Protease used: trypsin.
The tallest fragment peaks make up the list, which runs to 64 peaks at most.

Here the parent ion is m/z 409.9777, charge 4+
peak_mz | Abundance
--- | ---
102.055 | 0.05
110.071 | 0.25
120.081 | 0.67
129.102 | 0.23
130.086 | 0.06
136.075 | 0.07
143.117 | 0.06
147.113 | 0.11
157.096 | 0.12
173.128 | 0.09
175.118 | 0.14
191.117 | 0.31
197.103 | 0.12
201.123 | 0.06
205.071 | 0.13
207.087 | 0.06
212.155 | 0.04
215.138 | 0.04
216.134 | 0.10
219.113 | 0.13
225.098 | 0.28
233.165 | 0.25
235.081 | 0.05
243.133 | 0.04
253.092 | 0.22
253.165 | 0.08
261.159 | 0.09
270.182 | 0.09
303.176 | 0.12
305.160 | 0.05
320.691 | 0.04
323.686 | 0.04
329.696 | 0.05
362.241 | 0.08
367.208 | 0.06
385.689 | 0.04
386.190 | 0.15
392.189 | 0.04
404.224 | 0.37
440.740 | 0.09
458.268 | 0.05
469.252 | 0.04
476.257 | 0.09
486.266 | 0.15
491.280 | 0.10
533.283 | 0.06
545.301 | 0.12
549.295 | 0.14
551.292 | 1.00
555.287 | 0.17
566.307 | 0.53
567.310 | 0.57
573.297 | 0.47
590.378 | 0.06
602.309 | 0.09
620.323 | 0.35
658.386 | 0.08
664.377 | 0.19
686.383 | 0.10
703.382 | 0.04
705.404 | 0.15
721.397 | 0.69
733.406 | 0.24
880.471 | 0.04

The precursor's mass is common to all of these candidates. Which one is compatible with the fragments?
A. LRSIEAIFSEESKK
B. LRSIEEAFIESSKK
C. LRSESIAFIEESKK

Choice C, LRSESIAFIEESKK.

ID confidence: 0.99
Fragment assignments: 102.055: imm E, 120.081: imm F, 129.102: y1-H2O, 130.086: y1-NH3, 147.113: y1, 253.165: b2-NH3, 362.241: y3, 367.208: y6^2, 440.740: y7^2, 458.268: a4, 476.257: y8^2, 486.266: b4, 491.280: y4, 545.301: a5, 555.287: b5-H2O, 567.310: y10-H2O^2, 573.297: b5, 602.309: y5-H2O, 620.323: y5, 658.386: a6, 686.383: b6, 733.406: y6, 880.471: y7